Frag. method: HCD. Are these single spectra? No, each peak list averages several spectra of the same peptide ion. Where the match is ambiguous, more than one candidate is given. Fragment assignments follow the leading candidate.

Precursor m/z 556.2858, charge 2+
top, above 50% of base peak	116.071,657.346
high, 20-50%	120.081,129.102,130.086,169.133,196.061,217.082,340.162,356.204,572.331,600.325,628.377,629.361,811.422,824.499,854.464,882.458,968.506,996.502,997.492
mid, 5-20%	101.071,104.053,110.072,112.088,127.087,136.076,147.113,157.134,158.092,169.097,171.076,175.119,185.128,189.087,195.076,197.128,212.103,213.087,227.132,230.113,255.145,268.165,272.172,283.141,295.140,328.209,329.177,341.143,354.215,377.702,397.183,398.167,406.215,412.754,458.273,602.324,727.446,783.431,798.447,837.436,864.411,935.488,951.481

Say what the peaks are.
ion	m/z
y1 +P	116.071
y2 +N	230.113
b4	356.204
b6 +PF	600.325
b7 +G	657.346
b7²⁺	329.177
b8²⁺ +P	377.702
b9 +G	811.422
b9²⁺	406.215
b10 +A	882.458
b11 +N	996.502
y2-H2O	212.103
y2-NH3	213.087
y3-H2O	283.141
y4-H2O	340.162
y4-NH3	341.143
a4	328.209
a6	572.331
a7	629.361
a9	783.431
a10	854.464
a11	968.506
immonium R-NH3	112.088
immonium F	120.081

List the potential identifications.
RAGAPFGPGANP
Certainty: 99%

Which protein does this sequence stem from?
Formate acetyltransferase 1 (pflB, P09373), residues 625 to 636.

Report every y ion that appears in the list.
y1 and y2.

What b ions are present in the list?
b4, b6, b7, b8, b9, b10 and b11.

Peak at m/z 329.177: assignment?
The ion observed at m/z 329.177 is b7²⁺. It represents the first 7 residues (RAGAPFG), charge 2+.